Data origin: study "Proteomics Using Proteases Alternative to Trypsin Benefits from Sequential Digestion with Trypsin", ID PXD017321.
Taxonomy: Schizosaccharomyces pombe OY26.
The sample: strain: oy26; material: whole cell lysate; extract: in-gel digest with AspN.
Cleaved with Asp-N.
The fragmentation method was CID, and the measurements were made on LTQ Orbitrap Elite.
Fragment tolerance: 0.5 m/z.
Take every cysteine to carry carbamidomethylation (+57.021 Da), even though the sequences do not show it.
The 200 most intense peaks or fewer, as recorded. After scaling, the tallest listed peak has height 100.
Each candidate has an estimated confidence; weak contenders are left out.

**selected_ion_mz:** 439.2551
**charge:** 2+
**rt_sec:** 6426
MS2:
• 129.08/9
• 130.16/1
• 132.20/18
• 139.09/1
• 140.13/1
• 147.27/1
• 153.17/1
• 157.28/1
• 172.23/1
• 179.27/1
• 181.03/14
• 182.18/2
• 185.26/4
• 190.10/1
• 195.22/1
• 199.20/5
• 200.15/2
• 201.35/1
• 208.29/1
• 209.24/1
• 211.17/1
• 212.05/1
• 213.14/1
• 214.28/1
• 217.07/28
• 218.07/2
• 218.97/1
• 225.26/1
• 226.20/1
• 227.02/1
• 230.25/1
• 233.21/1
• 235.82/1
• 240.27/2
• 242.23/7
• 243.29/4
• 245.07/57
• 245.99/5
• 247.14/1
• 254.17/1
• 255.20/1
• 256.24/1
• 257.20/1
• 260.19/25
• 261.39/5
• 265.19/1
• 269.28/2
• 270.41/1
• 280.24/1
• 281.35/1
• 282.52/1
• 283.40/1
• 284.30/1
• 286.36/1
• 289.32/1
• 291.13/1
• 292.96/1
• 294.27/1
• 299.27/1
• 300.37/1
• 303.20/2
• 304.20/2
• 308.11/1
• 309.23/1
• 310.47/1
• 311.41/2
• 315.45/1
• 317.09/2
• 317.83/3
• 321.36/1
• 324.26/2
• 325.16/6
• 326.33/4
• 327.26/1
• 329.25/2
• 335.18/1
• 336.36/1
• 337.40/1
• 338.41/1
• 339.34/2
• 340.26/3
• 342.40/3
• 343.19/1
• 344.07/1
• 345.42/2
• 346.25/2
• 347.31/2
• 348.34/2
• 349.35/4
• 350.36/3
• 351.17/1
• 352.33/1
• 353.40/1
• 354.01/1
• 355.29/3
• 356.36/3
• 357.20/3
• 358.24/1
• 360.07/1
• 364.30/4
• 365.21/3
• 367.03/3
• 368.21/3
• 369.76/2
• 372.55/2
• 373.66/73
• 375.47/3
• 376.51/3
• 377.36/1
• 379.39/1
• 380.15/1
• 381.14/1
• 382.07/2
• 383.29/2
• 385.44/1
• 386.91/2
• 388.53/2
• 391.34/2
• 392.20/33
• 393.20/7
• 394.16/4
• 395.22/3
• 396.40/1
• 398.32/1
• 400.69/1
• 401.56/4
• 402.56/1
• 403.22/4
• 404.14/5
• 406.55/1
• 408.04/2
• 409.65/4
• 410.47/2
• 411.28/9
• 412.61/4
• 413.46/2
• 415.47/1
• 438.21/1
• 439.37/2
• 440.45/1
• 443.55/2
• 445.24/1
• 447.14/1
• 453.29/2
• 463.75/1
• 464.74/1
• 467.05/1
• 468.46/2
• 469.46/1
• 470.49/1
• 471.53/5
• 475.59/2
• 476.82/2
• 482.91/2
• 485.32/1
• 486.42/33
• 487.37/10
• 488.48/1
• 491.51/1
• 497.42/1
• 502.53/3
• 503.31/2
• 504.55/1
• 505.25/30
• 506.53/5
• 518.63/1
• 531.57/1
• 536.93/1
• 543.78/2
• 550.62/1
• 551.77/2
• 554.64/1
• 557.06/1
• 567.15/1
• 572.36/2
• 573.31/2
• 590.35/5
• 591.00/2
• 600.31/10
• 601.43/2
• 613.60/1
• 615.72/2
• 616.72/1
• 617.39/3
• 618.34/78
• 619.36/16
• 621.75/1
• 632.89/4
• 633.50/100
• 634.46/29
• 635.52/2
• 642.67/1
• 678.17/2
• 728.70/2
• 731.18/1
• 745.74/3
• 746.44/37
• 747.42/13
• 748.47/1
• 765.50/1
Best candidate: DEFLLKL 0.99
Share of listed intensity explained: 64% | Protein: Enolase 1-1 (eno101, P40370) | Protein positions: 91-97 | Organism: Schizosaccharomyces pombe | Precursor neutral mass: 876.496 Da | Order taken from the database: D1-E2
Ion assignments: y1 at 132.20, a2 at 217.07, y2-H2O at 242.23, b2 at 245.07, y2 at 260.19, y3-H2O at 355.29, b6²⁺ at 373.66, b3 at 392.20, b3 isotope at 393.20, y4 at 486.42, y4 isotope at 487.37, b4 at 505.25, b5-H2O at 600.31, b5-H2O isotope at 601.43, b5 at 618.34, b5 isotope at 619.36, y5 at 633.50, y5 isotope at 634.46, b6 at 746.44, b6 isotope at 747.42